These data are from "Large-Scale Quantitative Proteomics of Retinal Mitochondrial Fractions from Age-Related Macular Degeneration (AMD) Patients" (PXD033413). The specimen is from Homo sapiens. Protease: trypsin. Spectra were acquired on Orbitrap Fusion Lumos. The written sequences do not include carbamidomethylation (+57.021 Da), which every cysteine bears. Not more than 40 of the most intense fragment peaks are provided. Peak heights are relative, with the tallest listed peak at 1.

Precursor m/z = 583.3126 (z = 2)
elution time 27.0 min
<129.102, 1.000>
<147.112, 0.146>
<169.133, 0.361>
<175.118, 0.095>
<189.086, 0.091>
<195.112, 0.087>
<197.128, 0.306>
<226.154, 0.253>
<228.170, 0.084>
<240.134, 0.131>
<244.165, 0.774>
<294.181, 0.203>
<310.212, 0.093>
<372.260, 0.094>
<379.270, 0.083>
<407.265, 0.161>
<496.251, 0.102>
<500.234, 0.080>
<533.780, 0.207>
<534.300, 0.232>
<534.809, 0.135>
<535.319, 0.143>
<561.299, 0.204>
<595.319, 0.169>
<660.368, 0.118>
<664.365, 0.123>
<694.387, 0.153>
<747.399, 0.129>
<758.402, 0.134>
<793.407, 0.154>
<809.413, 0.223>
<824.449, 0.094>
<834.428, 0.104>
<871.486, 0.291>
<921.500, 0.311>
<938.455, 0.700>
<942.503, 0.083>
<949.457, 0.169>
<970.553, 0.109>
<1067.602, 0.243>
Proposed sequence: VKEDVVSYAR
Certainty: very strong
Mods: none
Chemical formula: C51H84N14O17
Theoretical neutral mass: 1164.6139 Da
Mass error: -2.8 ppm
Share of listed intensity explained: 21%
Backbone bonds with an ion: 7 of 9
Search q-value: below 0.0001
Source protein: Unconventional myosin-VIIa (MYO7A, Q13402)
Residues: 1454-1463
Measured neutral mass: 1164.611 Da
Order not shown by the fragments: S7-A9
Identified fragments:
y1: 175.118
y4: 496.251
y5: 595.319
y6: 694.387
y7: 809.413
y8: 938.455
y9²⁺: 533.780
b2: 228.170